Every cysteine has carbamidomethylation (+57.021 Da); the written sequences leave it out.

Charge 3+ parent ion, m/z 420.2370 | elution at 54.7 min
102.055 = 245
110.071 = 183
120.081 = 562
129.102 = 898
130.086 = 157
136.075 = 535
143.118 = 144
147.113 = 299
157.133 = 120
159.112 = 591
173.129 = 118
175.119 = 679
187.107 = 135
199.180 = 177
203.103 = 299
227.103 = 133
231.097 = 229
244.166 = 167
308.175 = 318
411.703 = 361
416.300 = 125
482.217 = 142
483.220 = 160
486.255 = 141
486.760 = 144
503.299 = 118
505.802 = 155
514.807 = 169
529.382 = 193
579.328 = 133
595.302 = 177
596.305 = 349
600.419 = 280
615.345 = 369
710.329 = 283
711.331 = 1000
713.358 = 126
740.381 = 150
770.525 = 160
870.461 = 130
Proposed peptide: TEEEGLALLRK
Assignment confidence: 0.99
Calculated monoisotopic mass: 1257.6929 Da
Precursor error: -2.9 ppm
Explained intensity: 31%
Cleavages seen: 7 of 10
Measured neutral mass: 1257.689 Da
Stretches of unproven order: G5-L6, L9-R10
Matched peaks: imm(E) 102.055, y1-H2O 129.102, y1-NH3 130.086, y1 147.113, a2 203.103, b2 231.097, y3 416.300, y9-H2O(2+) 505.802, y9(2+) 514.807, y4 529.382, y10(2+) 579.328, y5 600.419, y7 770.525

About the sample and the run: The digesting enzyme was trypsin. The fragmentation method was HCD, and the measurements were made on Orbitrap Exploris 480.